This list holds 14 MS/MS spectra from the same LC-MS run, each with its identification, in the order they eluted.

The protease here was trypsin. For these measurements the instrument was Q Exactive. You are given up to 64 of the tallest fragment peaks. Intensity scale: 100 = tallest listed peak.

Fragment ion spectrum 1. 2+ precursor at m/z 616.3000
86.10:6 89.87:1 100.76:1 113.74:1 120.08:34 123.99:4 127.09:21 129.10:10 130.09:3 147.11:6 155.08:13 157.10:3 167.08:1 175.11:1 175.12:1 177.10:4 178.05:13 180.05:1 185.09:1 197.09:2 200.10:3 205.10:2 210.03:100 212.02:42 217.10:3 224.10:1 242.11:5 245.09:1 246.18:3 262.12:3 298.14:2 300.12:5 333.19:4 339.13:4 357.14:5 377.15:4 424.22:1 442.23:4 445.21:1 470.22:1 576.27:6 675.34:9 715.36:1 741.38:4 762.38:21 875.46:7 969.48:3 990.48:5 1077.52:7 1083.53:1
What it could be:
- GPSDLSVNEGTR [0.99]
Modifications: none
Formula: C49H82N16O21
Precursor neutral mass: 1230.585 Da
Peak labels:
86.10 6 imm(L/I)
89.87 1 ?
100.76 1 ?
113.74 1 ?
120.08 34 ?
123.99 4 ?
127.09 21 a2
129.10 10 ?
130.09 3 ?
147.11 6 ?
155.08 13 b2
157.10 3 ?
167.08 1 ?
175.11 1 ?
175.12 1 y1
177.10 4 ?
178.05 13 ?
180.05 1 ?
185.09 1 ?
197.09 2 ?
200.10 3 ?
205.10 2 ?
210.03 100 ?
212.02 42 ?
217.10 3 ?
224.10 1 b3-H2O
242.11 5 b3
245.09 1 ?
246.18 3 ?
262.12 3 ?
298.14 2 ?
300.12 5 internal PSD
333.19 4 y3
339.13 4 b4-H2O
357.14 5 b4
377.15 4 ?
424.22 1 ?
442.23 4 a5
445.21 1 y4-NH3
470.22 1 b5
576.27 6 y5
675.34 9 y6
715.36 1 ?
741.38 4 ?
762.38 21 y7
875.46 7 y8
969.48 3 ?
990.48 5 y9
1077.52 7 y10
1083.53 1 ?

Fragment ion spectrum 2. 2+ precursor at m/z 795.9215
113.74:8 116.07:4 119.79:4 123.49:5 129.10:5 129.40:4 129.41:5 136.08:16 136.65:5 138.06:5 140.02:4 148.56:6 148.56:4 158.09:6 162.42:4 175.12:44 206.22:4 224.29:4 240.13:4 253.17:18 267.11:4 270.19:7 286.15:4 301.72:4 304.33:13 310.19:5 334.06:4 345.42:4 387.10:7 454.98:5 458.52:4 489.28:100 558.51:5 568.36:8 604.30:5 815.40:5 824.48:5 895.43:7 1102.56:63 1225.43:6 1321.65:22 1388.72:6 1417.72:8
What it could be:
- LRGLQQQYDSQVR [0.99]
Modifications: none
Formula: C67H111N23O22
Precursor neutral mass: 1589.828 Da
Peak labels:
113.74 8 ?
116.07 4 ?
119.79 4 ?
123.49 5 ?
129.10 5 ?
129.40 4 ?
129.41 5 ?
136.08 16 imm(Y)
136.65 5 ?
138.06 5 ?
140.02 4 ?
148.56 6 ?
148.56 4 ?
158.09 6 y1-NH3
162.42 4 ?
175.12 44 y1
206.22 4 ?
224.29 4 ?
240.13 4 ?
253.17 18 b2-NH3
267.11 4 ?
270.19 7 b2
286.15 4 ?
301.72 4 ?
304.33 13 ?
310.19 5 b3-NH3
334.06 4 ?
345.42 4 ?
387.10 7 ?
454.98 5 ?
458.52 4 ?
489.28 100 y4
558.51 5 ?
568.36 8 b5
604.30 5 y5
815.40 5 ?
824.48 5 b7
895.43 7 y7
1102.56 63 b9
1225.43 6 ?
1321.65 22 y11
1388.72 6 ?
1417.72 8 ?

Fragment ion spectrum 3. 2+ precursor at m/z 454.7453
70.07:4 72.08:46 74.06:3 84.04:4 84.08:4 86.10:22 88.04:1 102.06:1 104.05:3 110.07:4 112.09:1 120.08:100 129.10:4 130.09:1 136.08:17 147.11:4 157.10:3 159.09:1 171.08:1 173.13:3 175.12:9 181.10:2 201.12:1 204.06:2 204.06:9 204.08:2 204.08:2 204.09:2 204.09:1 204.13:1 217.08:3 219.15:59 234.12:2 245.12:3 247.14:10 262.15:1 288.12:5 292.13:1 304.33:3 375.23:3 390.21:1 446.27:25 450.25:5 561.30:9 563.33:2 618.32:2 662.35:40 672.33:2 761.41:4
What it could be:
- FVTDALSR [0.99]
Modifications: none
Formula: C40H65N11O13
Precursor neutral mass: 907.476 Da
Peak labels:
70.07 4 ?
72.08 46 imm(V)
74.06 3 imm(T)
84.04 4 ?
84.08 4 ?
86.10 22 imm(L/I)
88.04 1 imm(D)
102.06 1 ?
104.05 3 ?
110.07 4 ?
112.09 1 imm(R-NH3)
120.08 100 imm(F)
129.10 4 ?
130.09 1 ?
136.08 17 ?
147.11 4 ?
157.10 3 ?
159.09 1 ?
171.08 1 ?
173.13 3 internal VT-CO
175.12 9 y1
181.10 2 ?
201.12 1 internal VT
204.06 2 ?
204.06 9 ?
204.08 2 ?
204.08 2 ?
204.09 2 ?
204.09 1 ?
204.13 1 ?
217.08 3 internal TD
219.15 59 a2
234.12 2 ?
245.12 3 y2-NH3
247.14 10 b2
262.15 1 y2
288.12 5 internal TDA
292.13 1 ?
304.33 3 ?
375.23 3 y3
390.21 1 ?
446.27 25 y4
450.25 5 ?
561.30 9 y5
563.33 2 ?
618.32 2 ?
662.35 40 y6
672.33 2 ?
761.41 4 y7

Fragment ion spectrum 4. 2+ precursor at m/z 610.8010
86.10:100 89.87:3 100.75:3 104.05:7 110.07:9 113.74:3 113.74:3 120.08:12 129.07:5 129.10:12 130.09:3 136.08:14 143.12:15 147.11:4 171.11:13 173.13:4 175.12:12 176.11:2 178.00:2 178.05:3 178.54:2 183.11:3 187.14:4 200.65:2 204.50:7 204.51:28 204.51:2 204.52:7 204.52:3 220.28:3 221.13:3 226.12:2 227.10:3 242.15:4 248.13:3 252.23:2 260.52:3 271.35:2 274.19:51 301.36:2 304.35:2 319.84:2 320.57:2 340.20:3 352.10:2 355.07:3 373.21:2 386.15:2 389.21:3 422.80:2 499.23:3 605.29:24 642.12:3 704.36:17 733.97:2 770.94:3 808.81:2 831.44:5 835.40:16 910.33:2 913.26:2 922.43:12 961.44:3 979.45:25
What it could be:
- AGLGSMVSEDVR [0.99]
Modifications: none
Formula: C49H85N15O19S
Precursor neutral mass: 1219.587 Da
Peak labels:
86.10 100 imm(L/I)
89.87 3 ?
100.75 3 ?
104.05 7 imm(M)
110.07 9 ?
113.74 3 ?
113.74 3 ?
120.08 12 ?
129.07 5 b2
129.10 12 ?
130.09 3 ?
136.08 14 ?
143.12 15 internal GL-CO
147.11 4 ?
171.11 13 internal GL
173.13 4 ?
175.12 12 y1
176.11 2 ?
178.00 2 ?
178.05 3 ?
178.54 2 ?
183.11 3 ?
187.14 4 ?
200.65 2 ?
204.50 7 ?
204.51 28 ?
204.51 2 ?
204.52 7 ?
204.52 3 ?
220.28 3 ?
221.13 3 ?
226.12 2 ?
227.10 3 ?
242.15 4 b3
248.13 3 ?
252.23 2 ?
260.52 3 ?
271.35 2 ?
274.19 51 y2
301.36 2 ?
304.35 2 ?
319.84 2 ?
320.57 2 ?
340.20 3 ?
352.10 2 ?
355.07 3 ?
373.21 2 ?
386.15 2 ?
389.21 3 y3
422.80 2 ?
499.23 3 b6-H2O
605.29 24 y5
642.12 3 ?
704.36 17 y6
733.97 2 ?
770.94 3 ?
808.81 2 ?
831.44 5 ?
835.40 16 y7
910.33 2 ?
913.26 2 ?
922.43 12 y8
961.44 3 y9-H2O
979.45 25 y9

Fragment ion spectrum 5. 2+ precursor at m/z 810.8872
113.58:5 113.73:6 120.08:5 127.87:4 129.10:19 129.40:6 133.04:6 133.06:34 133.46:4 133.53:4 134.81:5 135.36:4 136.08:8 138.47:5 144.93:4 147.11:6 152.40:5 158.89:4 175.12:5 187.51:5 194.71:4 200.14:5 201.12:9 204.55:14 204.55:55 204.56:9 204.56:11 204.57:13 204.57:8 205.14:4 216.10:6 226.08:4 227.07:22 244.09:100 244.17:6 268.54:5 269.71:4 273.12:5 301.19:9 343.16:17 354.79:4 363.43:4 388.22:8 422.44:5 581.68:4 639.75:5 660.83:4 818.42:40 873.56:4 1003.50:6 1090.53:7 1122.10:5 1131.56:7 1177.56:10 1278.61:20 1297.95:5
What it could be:
- DQVTSSGQPFWSGPK [0.99]
Modifications: none
Formula: C72H105N19O24
Precursor neutral mass: 1619.760 Da
Peak labels:
113.58 5 ?
113.73 6 ?
120.08 5 imm(F)
127.87 4 ?
129.10 19 y1-H2O
129.40 6 ?
133.04 6 ?
133.06 34 ?
133.46 4 ?
133.53 4 ?
134.81 5 ?
135.36 4 ?
136.08 8 ?
138.47 5 ?
144.93 4 ?
147.11 6 y1
152.40 5 ?
158.89 4 ?
175.12 5 ?
187.51 5 ?
194.71 4 ?
200.14 5 ?
201.12 9 internal VT
204.55 14 ?
204.55 55 ?
204.56 9 ?
204.56 11 ?
204.57 13 ?
204.57 8 ?
205.14 4 ?
216.10 6 a2
226.08 4 b2-H2O
227.07 22 b2-NH3
244.09 100 b2
244.17 6 y2
268.54 5 ?
269.71 4 ?
273.12 5 internal SGQ
301.19 9 y3
343.16 17 b3
354.79 4 ?
363.43 4 ?
388.22 8 y4
422.44 5 ?
581.68 4 ?
639.75 5 ?
660.83 4 ?
818.42 40 y7
873.56 4 ?
1003.50 6 y9
1090.53 7 y10
1122.10 5 ?
1131.56 7 ?
1177.56 10 y11
1278.61 20 y12
1297.95 5 ?

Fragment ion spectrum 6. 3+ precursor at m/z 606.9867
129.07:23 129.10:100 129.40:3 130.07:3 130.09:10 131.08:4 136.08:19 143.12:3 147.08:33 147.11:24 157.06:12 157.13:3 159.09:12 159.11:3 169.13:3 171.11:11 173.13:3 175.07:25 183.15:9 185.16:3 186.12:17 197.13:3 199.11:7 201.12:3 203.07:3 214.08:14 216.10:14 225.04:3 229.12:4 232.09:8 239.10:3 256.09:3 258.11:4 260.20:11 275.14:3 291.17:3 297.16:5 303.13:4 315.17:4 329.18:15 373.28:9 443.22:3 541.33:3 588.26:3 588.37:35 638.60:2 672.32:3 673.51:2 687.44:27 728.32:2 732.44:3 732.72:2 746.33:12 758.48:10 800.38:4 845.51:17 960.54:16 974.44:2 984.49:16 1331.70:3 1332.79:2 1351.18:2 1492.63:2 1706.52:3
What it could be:
- SSGAGKEEIDSAVSQLLK [0.99]
Modifications: none
Formula: C76H131N21O30
Precursor neutral mass: 1817.938 Da
Peak labels:
129.07 23 internal GA
129.10 100 y1-H2O
129.40 3 ?
130.07 3 ?
130.09 10 y1-NH3
131.08 4 ?
136.08 19 ?
143.12 3 internal AV-CO
147.08 33 a2
147.11 24 y1
157.06 12 b2-H2O
157.13 3 ?
159.09 12 ?
159.11 3 ?
169.13 3 ?
171.11 11 internal AV
173.13 3 ?
175.07 25 b2
183.15 9 ?
185.16 3 ?
186.12 17 internal GK
197.13 3 ?
199.11 7 ?
201.12 3 internal ID-CO
203.07 3 internal DS
214.08 14 b3-H2O
216.10 14 internal SQ
225.04 3 ?
229.12 4 internal ID
232.09 8 b3
239.10 3 ?
256.09 3 ?
258.11 4 ?
260.20 11 y2
275.14 3 a4
291.17 3 ?
297.16 5 internal GKE-H2O
303.13 4 b4
315.17 4 internal GKE
329.18 15 internal SQL
373.28 9 y3
443.22 3 ?
541.33 3 ?
588.26 3 ?
588.37 35 y5
638.60 2 ?
672.32 3 ?
673.51 2 ?
687.44 27 y6
728.32 2 b8-H2O
732.44 3 ?
732.72 2 ?
746.33 12 b8
758.48 10 y7
800.38 4 ?
845.51 17 y8
960.54 16 y9
974.44 2 b10
984.49 16 ?
1331.70 3 y12
1332.79 2 ?
1351.18 2 ?
1492.63 2 ?
1706.52 3 ?

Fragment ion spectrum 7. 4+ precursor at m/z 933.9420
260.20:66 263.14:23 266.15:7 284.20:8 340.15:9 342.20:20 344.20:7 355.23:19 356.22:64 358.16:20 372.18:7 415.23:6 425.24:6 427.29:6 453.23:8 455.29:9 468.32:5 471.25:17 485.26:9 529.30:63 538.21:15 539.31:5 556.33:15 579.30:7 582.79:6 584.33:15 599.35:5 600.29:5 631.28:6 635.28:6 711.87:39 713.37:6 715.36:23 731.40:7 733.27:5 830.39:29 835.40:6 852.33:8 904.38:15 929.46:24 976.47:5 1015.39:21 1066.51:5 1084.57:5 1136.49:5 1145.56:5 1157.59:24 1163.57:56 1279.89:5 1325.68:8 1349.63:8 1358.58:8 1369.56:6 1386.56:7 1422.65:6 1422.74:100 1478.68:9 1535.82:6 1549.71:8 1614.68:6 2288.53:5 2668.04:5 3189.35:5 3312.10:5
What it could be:
- LLEVEIEPGMHDGQEYPFVAEGEPHVDGEPGDLK [0.90]
Modifications: none
Formula: C165H246N40O57S
Precursor neutral mass: 3731.739 Da
Peak labels:
260.20 66 y2
263.14 23 ?
266.15 7 ?
284.20 8 ?
340.15 9 internal EVE-H2O
342.20 20 internal LEV
344.20 7 internal PFV
355.23 19 ?
356.22 64 b3
358.16 20 internal EVE
372.18 7 internal EIE
415.23 6 internal PFVA
425.24 6 ?
427.29 6 a4
453.23 8 ?
455.29 9 b4
468.32 5 ?
471.25 17 internal LEVE
485.26 9 ?
529.30 63 y5
538.21 15 internal PGMHD
539.31 5 ?
556.33 15 a5
579.30 7 ?
582.79 6 ?
584.33 15 b5
599.35 5 ?
600.29 5 ?
631.28 6 ?
635.28 6 internal PHVDGE
711.87 39 ?
713.37 6 ?
715.36 23 y7
731.40 7 ?
733.27 5 ?
830.39 29 y8
835.40 6 ?
852.33 8 ?
904.38 15 ?
929.46 24 y9
976.47 5 ?
1015.39 21 ?
1066.51 5 y10
1084.57 5 ?
1136.49 5 ?
1145.56 5 y11-H2O
1157.59 24 ?
1163.57 56 y11
1279.89 5 ?
1325.68 8 ?
1349.63 8 y13
1358.58 8 ?
1369.56 6 ?
1386.56 7 ?
1422.65 6 ?
1422.74 100 ?
1478.68 9 y14
1535.82 6 ?
1549.71 8 y15
1614.68 6 ?
2288.53 5 ?
2668.04 5 ?
3189.35 5 ?
3312.10 5 ?
Probably mixed in: YVENEDYAGIIIPPAPPKPDFDVSR [z=3] - b2 263.14 | y7 835.40 | y10 1157.59 | y12 1325.68 | y13 1422.74 | y14 1535.82

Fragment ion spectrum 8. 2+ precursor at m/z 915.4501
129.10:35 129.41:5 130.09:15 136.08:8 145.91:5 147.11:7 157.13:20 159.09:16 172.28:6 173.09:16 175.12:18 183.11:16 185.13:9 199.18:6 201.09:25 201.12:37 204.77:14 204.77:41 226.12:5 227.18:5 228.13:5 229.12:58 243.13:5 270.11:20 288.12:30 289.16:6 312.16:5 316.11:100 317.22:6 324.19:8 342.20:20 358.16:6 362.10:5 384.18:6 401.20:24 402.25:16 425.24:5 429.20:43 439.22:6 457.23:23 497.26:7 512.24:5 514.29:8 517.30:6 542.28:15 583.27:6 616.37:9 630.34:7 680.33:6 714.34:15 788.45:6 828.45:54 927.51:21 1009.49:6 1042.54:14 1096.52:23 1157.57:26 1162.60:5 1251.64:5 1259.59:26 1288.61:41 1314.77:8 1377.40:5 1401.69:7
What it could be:
- AEDLIMDDVPDVAEAVK [0.99]
Modifications: none
Formula: C78H128N18O30S
Precursor neutral mass: 1828.886 Da
Peak labels:
129.10 35 y1-H2O
129.41 5 ?
130.09 15 y1-NH3
136.08 8 ?
145.91 5 ?
147.11 7 y1
157.13 20 ?
159.09 16 ?
172.28 6 ?
173.09 16 a2
175.12 18 ?
183.11 16 ?
185.13 9 ?
199.18 6 internal LI-CO
201.09 25 b2
201.12 37 internal DL-CO
204.77 14 ?
204.77 41 ?
226.12 5 ?
227.18 5 internal LI
228.13 5 ?
229.12 58 internal DL
243.13 5 ?
270.11 20 ?
288.12 30 a3
289.16 6 ?
312.16 5 internal DVP
316.11 100 b3
317.22 6 y3
324.19 8 ?
342.20 20 internal DLI
358.16 6 internal EDL
362.10 5 internal MDD
384.18 6 ?
401.20 24 a4
402.25 16 ?
425.24 5 ?
429.20 43 b4
439.22 6 ?
457.23 23 ?
497.26 7 ?
512.24 5 internal PDVAE
514.29 8 a5
517.30 6 y5
542.28 15 b5
583.27 6 internal PDVAEA
616.37 9 y6
630.34 7 ?
680.33 6 ?
714.34 15 ?
788.45 6 ?
828.45 54 y8
927.51 21 y9
1009.49 6 ?
1042.54 14 y10
1096.52 23 ?
1157.57 26 y11
1162.60 5 ?
1251.64 5 ?
1259.59 26 ?
1288.61 41 y12
1314.77 8 ?
1377.40 5 ?
1401.69 7 y13

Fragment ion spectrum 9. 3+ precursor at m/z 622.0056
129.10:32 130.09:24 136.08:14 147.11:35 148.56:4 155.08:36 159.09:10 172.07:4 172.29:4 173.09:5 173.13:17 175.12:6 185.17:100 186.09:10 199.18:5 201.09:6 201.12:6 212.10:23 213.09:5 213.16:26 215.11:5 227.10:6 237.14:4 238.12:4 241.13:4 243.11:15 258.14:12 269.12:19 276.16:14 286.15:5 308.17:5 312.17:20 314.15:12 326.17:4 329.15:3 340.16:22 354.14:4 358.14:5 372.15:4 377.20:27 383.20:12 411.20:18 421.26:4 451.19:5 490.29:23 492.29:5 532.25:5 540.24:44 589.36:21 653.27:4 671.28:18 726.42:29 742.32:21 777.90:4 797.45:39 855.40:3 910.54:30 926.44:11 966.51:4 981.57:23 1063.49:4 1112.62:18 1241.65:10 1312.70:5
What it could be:
- LVPGGGAAEMALAHVLTEK [0.99]
Modifications: none
Formula: C82H138N22O25S
Precursor neutral mass: 1862.995 Da
Peak labels:
129.10 32 y1-H2O
130.09 24 y1-NH3
136.08 14 ?
147.11 35 y1
148.56 4 ?
155.08 36 internal PG
159.09 10 ?
172.07 4 internal GGG
172.29 4 ?
173.09 5 internal AE-CO
173.13 17 ?
175.12 6 ?
185.17 100 a2
186.09 10 internal GGA
199.18 5 ?
201.09 6 internal AE
201.12 6 ?
212.10 23 internal PGG
213.09 5 ?
213.16 26 b2
215.11 5 ?
227.10 6 ?
237.14 4 y4-NH3²⁺
238.12 4 ?
241.13 4 ?
243.11 15 internal GGGA
258.14 12 y2-H2O
269.12 19 internal PGGG
276.16 14 y2
286.15 5 ?
308.17 5 internal AHV
312.17 20 ?
314.15 12 ?
326.17 4 ?
329.15 3 internal GAAE
340.16 22 internal PGGGA
354.14 4 ?
358.14 5 ?
372.15 4 ?
377.20 27 y3
383.20 12 ?
411.20 18 internal PGGGAA
421.26 4 internal LAHV
451.19 5 ?
490.29 23 y4
492.29 5 ?
532.25 5 ?
540.24 44 ?
589.36 21 y5
653.27 4 ?
671.28 18 ?
726.42 29 y6
742.32 21 ?
777.90 4 y16²⁺
797.45 39 y7
855.40 3 ?
910.54 30 y8
926.44 11 ?
966.51 4 ?
981.57 23 y9
1063.49 4 ?
1112.62 18 y10
1241.65 10 y11
1312.70 5 y12

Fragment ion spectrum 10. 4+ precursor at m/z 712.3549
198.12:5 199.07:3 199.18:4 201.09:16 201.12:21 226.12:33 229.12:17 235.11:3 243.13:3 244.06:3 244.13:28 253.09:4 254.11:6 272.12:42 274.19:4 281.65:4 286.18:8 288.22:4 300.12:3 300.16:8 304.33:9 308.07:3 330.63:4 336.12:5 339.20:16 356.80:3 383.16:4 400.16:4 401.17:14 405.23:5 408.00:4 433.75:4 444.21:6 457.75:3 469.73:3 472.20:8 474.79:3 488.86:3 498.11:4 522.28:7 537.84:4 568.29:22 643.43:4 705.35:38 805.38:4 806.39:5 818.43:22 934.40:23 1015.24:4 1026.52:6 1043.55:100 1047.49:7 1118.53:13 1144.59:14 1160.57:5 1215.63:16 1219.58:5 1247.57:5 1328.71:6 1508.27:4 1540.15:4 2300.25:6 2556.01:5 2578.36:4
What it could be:
- DGVEALGGSFHDYGILATPQLHYMVR [0.90]
Modifications: none
Formula: C128H192N34O38S
Precursor neutral mass: 2845.390 Da
Peak labels:
198.12 5 internal PQ-CO
199.07 3 ?
199.18 4 ?
201.09 16 internal EA
201.12 21 internal VE-CO
226.12 33 internal PQ
229.12 17 internal VE
235.11 3 internal SF
243.13 3 ?
244.06 3 ?
244.13 28 a3
253.09 4 internal HD
254.11 6 b3-H2O
272.12 42 b3
274.19 4 y2
281.65 4 ?
286.18 8 internal LAT
288.22 4 ?
300.12 3 ?
300.16 8 internal VEA
304.33 9 ?
308.07 3 ?
330.63 4 ?
336.12 5 internal DYG
339.20 16 internal PQL
356.80 3 ?
383.16 4 b4-H2O
400.16 4 internal FHD
401.17 14 b4
405.23 5 y3
408.00 4 ?
433.75 4 ?
444.21 6 a5
457.75 3 ?
469.73 3 ?
472.20 8 b5
474.79 3 ?
488.86 3 ?
498.11 4 ?
522.28 7 y8²⁺
537.84 4 ?
568.29 22 y4
643.43 4 ?
705.35 38 y5
805.38 4 ?
806.39 5 ?
818.43 22 y6
934.40 23 ?
1015.24 4 ?
1026.52 6 y8-NH3
1043.55 100 y8
1047.49 7 ?
1118.53 13 ?
1144.59 14 y9
1160.57 5 ?
1215.63 16 y10
1219.58 5 ?
1247.57 5 ?
1328.71 6 y11
1508.27 4 ?
1540.15 4 ?
2300.25 6 ?
2556.01 5 ?
2578.36 4 ?

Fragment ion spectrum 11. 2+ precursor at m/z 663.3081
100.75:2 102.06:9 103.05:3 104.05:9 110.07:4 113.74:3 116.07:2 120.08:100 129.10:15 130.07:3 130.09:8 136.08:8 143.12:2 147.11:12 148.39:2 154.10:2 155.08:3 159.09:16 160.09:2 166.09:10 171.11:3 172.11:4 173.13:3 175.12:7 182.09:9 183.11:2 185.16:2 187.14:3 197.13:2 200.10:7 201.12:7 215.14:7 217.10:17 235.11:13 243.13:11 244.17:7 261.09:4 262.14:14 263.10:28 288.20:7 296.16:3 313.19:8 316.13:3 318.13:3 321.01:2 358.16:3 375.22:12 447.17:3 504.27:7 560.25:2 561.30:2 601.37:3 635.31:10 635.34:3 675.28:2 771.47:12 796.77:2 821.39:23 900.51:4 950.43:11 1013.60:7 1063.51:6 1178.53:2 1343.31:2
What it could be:
- FDIEWMELDK [0.99]
Modifications: none
Formula: C61H88N12O19S
Precursor neutral mass: 1324.602 Da
Peak labels:
100.75 2 ?
102.06 9 imm(E)
103.05 3 ?
104.05 9 imm(M)
110.07 4 ?
113.74 3 ?
116.07 2 ?
120.08 100 imm(F)
129.10 15 y1-H2O
130.07 3 ?
130.09 8 y1-NH3
136.08 8 ?
143.12 2 ?
147.11 12 y1
148.39 2 ?
154.10 2 ?
155.08 3 ?
159.09 16 imm(W)
160.09 2 ?
166.09 10 ?
171.11 3 ?
172.11 4 ?
173.13 3 ?
175.12 7 ?
182.09 9 ?
183.11 2 ?
185.16 2 ?
187.14 3 ?
197.13 2 ?
200.10 7 ?
201.12 7 ?
215.14 7 internal IE-CO
217.10 17 ?
235.11 13 a2
243.13 11 internal IE
244.17 7 ?
261.09 4 internal ME
262.14 14 y2
263.10 28 b2
288.20 7 ?
296.16 3 ?
313.19 8 ?
316.13 3 internal EW
318.13 3 internal WM
321.01 2 ?
358.16 3 internal DIE
375.22 12 y3
447.17 3 internal EWM
504.27 7 y4
560.25 2 internal IEWM
561.30 2 ?
601.37 3 ?
635.31 10 y5
635.34 3 ?
675.28 2 ?
771.47 12 ?
796.77 2 ?
821.39 23 y6
900.51 4 ?
950.43 11 y7
1013.60 7 ?
1063.51 6 y8
1178.53 2 y9
1343.31 2 ?
Probably mixed in: QAILEGLAIELR [z=2] - y1 175.12 | b2 200.10 | y2 288.20 | b3 313.19 | y5 601.37 | y7 771.47 | y8 900.51 | y9 1013.60

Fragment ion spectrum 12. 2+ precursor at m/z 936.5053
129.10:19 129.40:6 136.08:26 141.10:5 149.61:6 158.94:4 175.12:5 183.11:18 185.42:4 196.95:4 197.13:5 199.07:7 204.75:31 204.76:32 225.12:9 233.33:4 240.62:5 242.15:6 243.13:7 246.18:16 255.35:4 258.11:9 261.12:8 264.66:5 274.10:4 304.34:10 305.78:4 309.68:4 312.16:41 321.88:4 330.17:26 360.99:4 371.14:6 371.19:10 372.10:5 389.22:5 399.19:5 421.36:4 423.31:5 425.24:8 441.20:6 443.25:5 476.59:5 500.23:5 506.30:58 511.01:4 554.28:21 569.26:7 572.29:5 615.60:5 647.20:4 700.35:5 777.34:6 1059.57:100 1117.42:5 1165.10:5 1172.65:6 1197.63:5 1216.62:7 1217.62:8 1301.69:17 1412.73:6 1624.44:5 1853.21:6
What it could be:
- LSELQEIPVDLEPYVK [0.90]
Modifications: none
Formula: C86H138N18O28
Precursor neutral mass: 1870.996 Da
Peak labels:
129.10 19 y1-H2O
129.40 6 ?
136.08 26 imm(Y)
141.10 5 ?
149.61 6 ?
158.94 4 ?
175.12 5 ?
183.11 18 b2-H2O
185.42 4 ?
196.95 4 ?
197.13 5 internal PV
199.07 7 ?
204.75 31 ?
204.76 32 ?
225.12 9 internal EL-H2O
233.33 4 ?
240.62 5 ?
242.15 6 internal LQ
243.13 7 internal EL
246.18 16 y2
255.35 4 ?
258.11 9 internal QE
261.12 8 internal PY
264.66 5 ?
274.10 4 ?
304.34 10 ?
305.78 4 ?
309.68 4 ?
312.16 41 b3-H2O
321.88 4 ?
330.17 26 b3
360.99 4 ?
371.14 6 ?
371.19 10 internal ELQ
372.10 5 ?
389.22 5 ?
399.19 5 ?
421.36 4 ?
423.31 5 ?
425.24 8 b4-H2O
441.20 6 ?
443.25 5 b4
476.59 5 ?
500.23 5 internal ELQE
506.30 58 y4
511.01 4 ?
554.28 21 b5-NH3
569.26 7 ?
572.29 5 ?
615.60 5 ?
647.20 4 ?
700.35 5 b6
777.34 6 ?
1059.57 100 y9
1117.42 5 ?
1165.10 5 ?
1172.65 6 y10
1197.63 5 ?
1216.62 7 ?
1217.62 8 ?
1301.69 17 y11
1412.73 6 y12-NH3
1624.44 5 ?
1853.21 6 ?

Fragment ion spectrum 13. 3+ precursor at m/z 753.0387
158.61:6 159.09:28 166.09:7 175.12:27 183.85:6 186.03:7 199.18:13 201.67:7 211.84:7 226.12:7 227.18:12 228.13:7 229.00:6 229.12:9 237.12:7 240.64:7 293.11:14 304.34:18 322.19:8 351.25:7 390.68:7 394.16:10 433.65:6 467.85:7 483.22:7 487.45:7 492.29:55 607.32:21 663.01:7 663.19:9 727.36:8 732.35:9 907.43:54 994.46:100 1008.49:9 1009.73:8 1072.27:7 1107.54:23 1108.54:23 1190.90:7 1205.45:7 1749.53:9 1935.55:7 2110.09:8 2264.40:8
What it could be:
- AATSEALTYEIISGNEDGLFR [0.90]
Modifications: none
Formula: C98H153N25O36
Precursor neutral mass: 2256.094 Da
Peak labels:
158.61 6 ?
159.09 28 ?
166.09 7 ?
175.12 27 y1
183.85 6 ?
186.03 7 ?
199.18 13 internal II-CO
201.67 7 ?
211.84 7 ?
226.12 7 b3-H2O
227.18 12 internal II
228.13 7 ?
229.00 6 ?
229.12 9 ?
237.12 7 ?
240.64 7 ?
293.11 14 internal YE
304.34 18 ?
322.19 8 y2
351.25 7 ?
390.68 7 ?
394.16 10 internal TYE
433.65 6 ?
467.85 7 ?
483.22 7 ?
487.45 7 ?
492.29 55 y4
607.32 21 y5
663.01 7 ?
663.19 9 ?
727.36 8 b8-H2O
732.35 9 ?
907.43 54 y8
994.46 100 y9
1008.49 9 ?
1009.73 8 ?
1072.27 7 ?
1107.54 23 y10
1108.54 23 y10 isotope
1190.90 7 ?
1205.45 7 ?
1749.53 9 ?
1935.55 7 ?
2110.09 8 ?
2264.40 8 ?

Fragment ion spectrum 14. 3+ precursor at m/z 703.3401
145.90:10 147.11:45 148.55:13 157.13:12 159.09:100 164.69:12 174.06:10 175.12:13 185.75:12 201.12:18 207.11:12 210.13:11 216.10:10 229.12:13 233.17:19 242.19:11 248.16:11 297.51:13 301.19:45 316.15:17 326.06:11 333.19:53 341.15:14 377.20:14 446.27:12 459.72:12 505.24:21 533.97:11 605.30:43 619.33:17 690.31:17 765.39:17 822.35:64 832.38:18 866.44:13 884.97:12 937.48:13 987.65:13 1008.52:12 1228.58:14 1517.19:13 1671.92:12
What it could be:
- TNDPYVAALDLIGC(cam)PMETK [0.90]
Modifications: carbamidomethylation on C14
Formula: C91H146N22O31S2
Precursor neutral mass: 2106.998 Da
Peak labels:
145.90 10 ?
147.11 45 y1
148.55 13 ?
157.13 12 ?
159.09 100 ?
164.69 12 ?
174.06 10 ?
175.12 13 ?
185.75 12 ?
201.12 18 ?
207.11 12 ?
210.13 11 ?
216.10 10 b2
229.12 13 ?
233.17 19 ?
242.19 11 ?
248.16 11 y2
297.51 13 ?
301.19 45 ?
316.15 17 ?
326.06 11 ?
333.19 53 ?
341.15 14 ?
377.20 14 y3
446.27 12 ?
459.72 12 ?
505.24 21 ?
533.97 11 ?
605.30 43 y5
619.33 17 ?
690.31 17 b6
765.39 17 ?
822.35 64 y7
832.38 18 b8
866.44 13 ?
884.97 12 ?
937.48 13 ?
987.65 13 ?
1008.52 12 ?
1228.58 14 ?
1517.19 13 ?
1671.92 12 ?